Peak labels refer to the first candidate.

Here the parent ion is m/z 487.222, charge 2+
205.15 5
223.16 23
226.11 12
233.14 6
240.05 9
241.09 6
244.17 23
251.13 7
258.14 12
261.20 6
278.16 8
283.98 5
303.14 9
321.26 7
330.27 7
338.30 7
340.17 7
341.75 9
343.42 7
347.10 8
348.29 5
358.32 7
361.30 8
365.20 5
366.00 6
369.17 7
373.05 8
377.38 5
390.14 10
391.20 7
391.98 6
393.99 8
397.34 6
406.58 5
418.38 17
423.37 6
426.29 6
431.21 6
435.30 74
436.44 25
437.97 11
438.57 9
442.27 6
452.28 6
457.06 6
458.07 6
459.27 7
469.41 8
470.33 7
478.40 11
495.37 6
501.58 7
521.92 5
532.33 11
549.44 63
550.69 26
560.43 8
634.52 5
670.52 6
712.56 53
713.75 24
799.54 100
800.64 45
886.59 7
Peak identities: 244.17 b3-H2O | 321.26 y2-NH3 | 338.30 y2 | 418.38 y3-NH3 | 435.30 y3 | 436.44 y3 isotope | 478.40 parent-H2O^2+ | 532.33 y4-NH3 | 549.44 y4 | 712.56 y5 | 713.75 y5 isotope | 799.54 y6 | 800.64 y6 isotope | 886.59 y7
Candidate: SSSYNPYR, 99%
Modified residues: none | Elemental formula: C42H60N12O15 | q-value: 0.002 | Species: Arabidopsis thaliana | Residues the ladder does not order: Y7-R8

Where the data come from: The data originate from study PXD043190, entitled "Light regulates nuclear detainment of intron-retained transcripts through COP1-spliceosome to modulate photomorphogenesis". The sample was obtained from Arabidopsis thaliana. Immunoprecipitation of tagged DCS proteins, on-bead Lys-C/trypsin digestion, StageTip cleanup; Easy-nLC 1200 with a 35 cm C18 column, 75 min gradient; Orbitrap Eclipse DDA with HCD fragmentation and ion-trap MS2. Protein cleavage by trypsin. Fragmentation type: HCD. MS2 resolution: low (0.5 m/z tolerance).